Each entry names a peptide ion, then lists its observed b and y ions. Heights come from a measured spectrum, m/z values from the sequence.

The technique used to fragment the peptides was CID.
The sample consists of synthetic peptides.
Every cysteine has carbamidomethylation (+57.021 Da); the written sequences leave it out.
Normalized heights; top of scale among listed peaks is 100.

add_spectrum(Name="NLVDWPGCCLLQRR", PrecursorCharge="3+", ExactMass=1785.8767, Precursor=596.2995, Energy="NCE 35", Mz=[175.12, 228.13, 230.14, 327.20, 331.22, 343.23, 423.24, 442.23, 459.28, 503.26, 531.77, 572.36, 580.29, 628.31, 673.33, 685.45, 725.36, 730.85, 780.38, 836.92, 845.48, 942.41, 1005.51, 1062.53, 1215.53, 1328.61], rel=[1, 8, 1, 9, 1, 1, 1, 2, 1, 1, 1, 1, 11, 1, 11, 1, 1, 56, 100, 1, 1, 1, 1, 1, 1, 1], assignment=["y1", "b2", "y3^2+", "b3", "y2", "y5^2+", "y6^2+", "b4", "y3", "y7^2+", "y8^2+", "y4", "y9^2+", "b5", "y10^2+", "y5", "b6", "y11^2+", "y12^2+", "y13^2+", "y6", "b8", "y7", "y8", "b10", "b11"])

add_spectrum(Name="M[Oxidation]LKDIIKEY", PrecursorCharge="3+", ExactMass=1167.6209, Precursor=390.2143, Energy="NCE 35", Mz=[182.08, 195.11, 252.63, 261.13, 276.66, 309.17, 311.12, 333.20, 365.71, 429.76, 439.22, 454.76, 494.28, 504.25, 511.30, 552.30, 617.33, 665.39, 730.42, 780.41, 858.51], rel=[90, 1, 4, 5, 41, 13, 6, 16, 17, 7, 100, 13, 48, 26, 11, 81, 56, 4, 4, 1, 1], assignment=["y1", "b3^2+", "b4^2+", "b2", "y4^2+", "b5^2+", "y2", "y5^2+", "b6^2+", "b7^2+", "y3", "y7^2+", "b8^2+", "b4", "y8^2+", "y4", "b5", "y5", "b6", "y6", "b7"])

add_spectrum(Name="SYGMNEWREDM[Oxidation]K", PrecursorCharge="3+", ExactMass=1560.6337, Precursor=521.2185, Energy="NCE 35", Mz=[147.11, 205.09, 251.10, 294.15, 308.12, 347.66, 409.18, 439.16, 440.70, 505.22, 512.72, 538.22, 553.21, 562.25, 577.24, 627.77, 634.75, 656.28, 682.25, 694.32, 708.27, 737.81, 868.33, 880.40, 1024.43], rel=[1, 1, 7, 2, 1, 1, 1, 1, 1, 1, 21, 1, 1, 4, 1, 4, 2, 100, 1, 1, 2, 2, 1, 1, 1], assignment=["y1", "y3^2+", "b2", "y2", "b3", "y5^2+", "y3", "b4", "y6^2+", "y7^2+", "b8^2+", "y4", "b5", "y8^2+", "b9^2+", "y9^2+", "b10^2+", "y10^2+", "b6", "y5", "b11^2+", "y11^2+", "b7", "y6", "b8"])

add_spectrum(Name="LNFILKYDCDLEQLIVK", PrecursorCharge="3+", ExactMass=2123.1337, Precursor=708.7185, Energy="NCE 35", Mz=[228.13, 246.18, 359.27, 365.23, 365.24, 375.20, 421.77, 472.35, 479.28, 488.29, 504.28, 559.30, 584.30, 600.41, 601.37, 616.81, 641.81, 698.34, 698.35, 729.45, 729.47, 762.39, 762.87, 818.93, 826.90, 842.53, 875.48, 883.45, 892.53, 939.99, 949.01, 957.56, 989.52, 1006.03, 1007.56, 1117.59, 1167.59, 1232.62, 1282.61, 1395.68, 1395.70, 1523.78, 1524.74, 1636.86, 1652.80, 1749.95], rel=[7, 2, 2, 1, 1, 10, 2, 4, 1, 5, 2, 3, 3, 7, 6, 2, 10, 7, 7, 19, 19, 16, 16, 53, 3, 6, 47, 9, 1, 13, 100, 5, 9, 12, 6, 1, 1, 1, 1, 1, 1, 1, 1, 1, 1, 1], assignment=["b2", "y2", "y3", "y6^2+", "b6^2+", "b3", "y7^2+", "y4", "y8^2+", "b4", "b8^2+", "y9^2+", "b9^2+", "y5", "b5", "y10^2+", "b10^2+", "y11^2+", "b11^2+", "y6", "b6", "y12^2+", "b12^2+", "y13^2+", "b13^2+", "y7", "y14^2+", "b14^2+", "b7", "b15^2+", "y15^2+", "y8", "b16^2+", "y16^2+", "b8", "y9", "b9", "y10", "b10", "y11", "b11", "y12", "b12", "y13", "b13", "y14"])

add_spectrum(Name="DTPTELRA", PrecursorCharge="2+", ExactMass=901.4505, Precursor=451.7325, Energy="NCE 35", Mz=[217.08, 246.16, 295.17, 314.13, 343.70, 359.24, 394.22, 415.18, 488.28, 544.22, 589.33, 657.31, 686.38, 787.43, 813.41], rel=[6, 4, 1, 2, 100, 10, 5, 2, 4, 4, 5, 7, 18, 1, 3], assignment=["b2", "y2", "y5^2+", "b3", "y6^2+", "y3", "y7^2+", "b4", "y4", "b5", "y5", "b6", "y6", "y7", "b7"])